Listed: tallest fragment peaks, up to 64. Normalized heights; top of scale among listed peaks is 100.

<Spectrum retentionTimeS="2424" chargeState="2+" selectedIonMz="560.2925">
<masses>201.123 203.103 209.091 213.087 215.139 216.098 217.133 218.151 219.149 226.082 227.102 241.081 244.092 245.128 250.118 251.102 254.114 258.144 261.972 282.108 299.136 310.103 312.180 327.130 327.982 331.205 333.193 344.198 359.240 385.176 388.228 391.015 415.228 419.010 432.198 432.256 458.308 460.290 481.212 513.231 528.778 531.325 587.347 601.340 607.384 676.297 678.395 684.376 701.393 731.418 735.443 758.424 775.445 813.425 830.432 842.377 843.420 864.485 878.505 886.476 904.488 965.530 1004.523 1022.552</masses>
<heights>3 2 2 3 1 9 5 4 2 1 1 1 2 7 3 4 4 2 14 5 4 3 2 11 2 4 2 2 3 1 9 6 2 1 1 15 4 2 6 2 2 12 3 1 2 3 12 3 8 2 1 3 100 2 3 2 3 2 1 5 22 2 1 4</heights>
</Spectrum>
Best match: [+57.0215]-GTEPFVTGVR
Assignment confidence: 0.35
Observed mass: 1118.570 Da
What each peak is: 201.12 = internal VT; 209.09 = internal EP-H2O; 216.10 = b2; 217.13 = internal PF-CO; 227.10 = internal EP; 245.13 = internal PF; 258.14 = internal VTG; 327.13 = b3-H2O; 331.21 = y3; 344.20 = internal PFV; 388.23 = y7++; 415.23 = y4-NH3; 432.26 = y4; 531.33 = y5; 678.40 = y6; 758.42 = y7-NH3; 775.45 = y7; 886.48 = y8-H2O; 904.49 = y8

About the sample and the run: Origin (species): Homo sapiens. Sample conditions: strain: HEK293T; material: cells; genotype: HER2 overexpression. Cleavage enzyme: trypsin. Instrument = Q Exactive; fragmentation = HCD.